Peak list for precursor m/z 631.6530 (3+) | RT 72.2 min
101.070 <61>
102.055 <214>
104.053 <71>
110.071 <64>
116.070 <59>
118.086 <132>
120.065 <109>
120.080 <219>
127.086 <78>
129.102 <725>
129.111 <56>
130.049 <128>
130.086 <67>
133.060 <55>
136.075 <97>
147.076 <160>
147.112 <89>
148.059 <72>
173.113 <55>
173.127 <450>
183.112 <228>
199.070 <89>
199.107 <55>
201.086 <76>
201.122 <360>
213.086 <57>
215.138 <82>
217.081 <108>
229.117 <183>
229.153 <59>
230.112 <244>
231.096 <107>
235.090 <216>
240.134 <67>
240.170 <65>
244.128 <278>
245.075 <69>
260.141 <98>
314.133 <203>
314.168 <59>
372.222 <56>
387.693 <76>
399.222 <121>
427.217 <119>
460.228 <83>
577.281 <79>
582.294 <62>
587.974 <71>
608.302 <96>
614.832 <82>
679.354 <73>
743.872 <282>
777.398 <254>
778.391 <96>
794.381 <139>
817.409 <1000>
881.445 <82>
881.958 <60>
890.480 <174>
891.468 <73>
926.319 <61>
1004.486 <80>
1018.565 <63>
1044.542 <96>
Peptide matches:
#1 MKFEELLLDREQEGR (99%)
Theoretical neutral mass: 1891.9462 Da; Mass error: -4.8 ppm; Bond coverage: 8 of 14; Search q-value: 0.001; Protein: Rpn family recombination-promoting nuclease/putative transposase (GXM18_22530, A0ABX6JCY8); Protein positions: 212-226; Species: Blautia producta; Measured neutral mass: 1891.937 Da
Fragment assignments:
imm Q: 101.070
imm E: 102.055
imm M: 104.053
imm F: 120.080
b2: 260.141
y6 2+: 387.693
y14 3+: 587.974
y10 2+: 614.832
y11 2+: 679.354
y12 2+: 743.872
b6: 778.391
y13 2+: 817.409
y14 2+: 881.445
b7: 891.468

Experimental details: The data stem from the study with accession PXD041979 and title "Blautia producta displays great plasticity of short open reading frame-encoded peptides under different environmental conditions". Sample source (organism): Blautia producta ATCC 27340 = DSM 2950. Cells were lysed by freeze-thaw in guanidine buffer. Large proteins were depleted by ACN precipitation with NaCl/TFA (acidic) or TEAB (basic). Samples were trypsin-digested for bottom-up C18 nanoLC-MS/MS (Q Exactive Plus, DDA HCD) or run intact by top-down C4 LC-FAIMS-MS/MS (Orbitrap Fusion Lumos). Experimental condition: strain: DSM 2950; genome: CP039126; material: cells; time: exponential phase; medium: YCFA; extract: low-molecular-weight fraction, basic depletion (ACN/TEAB). For digestion, trypsin was used. MS/MS fragmentation: HCD.